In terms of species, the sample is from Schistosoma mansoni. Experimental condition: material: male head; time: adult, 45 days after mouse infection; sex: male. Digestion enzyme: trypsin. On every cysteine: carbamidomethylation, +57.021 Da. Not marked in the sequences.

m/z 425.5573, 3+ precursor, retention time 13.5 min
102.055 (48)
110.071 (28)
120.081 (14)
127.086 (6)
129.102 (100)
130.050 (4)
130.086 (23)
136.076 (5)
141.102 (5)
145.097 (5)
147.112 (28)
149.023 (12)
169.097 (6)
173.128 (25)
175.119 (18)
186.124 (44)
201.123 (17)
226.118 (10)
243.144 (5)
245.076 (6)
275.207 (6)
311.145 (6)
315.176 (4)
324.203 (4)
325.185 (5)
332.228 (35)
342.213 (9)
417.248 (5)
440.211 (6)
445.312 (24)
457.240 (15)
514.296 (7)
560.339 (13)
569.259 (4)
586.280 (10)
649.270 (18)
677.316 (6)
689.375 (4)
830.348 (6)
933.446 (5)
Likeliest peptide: KNVDEEDIGKK
Certainty: firm, 99%
Modifications: none | Theoretical neutral mass: 1273.6514 Da | Precursor mass error: -1.0 ppm | Backbone bonds with an ion: 9 of 10 | From protein: Succinate dehydrogenase [ubiquinone] iron-sulfur subunit, mitochondrial (A0A5K4EI03) | Location: 122-132 | Stretches of unproven order: K1-N2
Fragment matches:
mz,ion
102.055,imm(E)
129.102,y1-H2O
130.086,y1-NH3
147.112,y1
226.118,b2-NH3
243.144,b2
275.207,y2
324.203,b3-H2O
325.185,b3-NH3
332.228,y3
342.213,b3
440.211,b4-NH3
445.312,y4
457.240,b4
560.339,y5
569.259,b5-NH3
586.280,b5
689.375,y6
830.348,b7
933.446,y8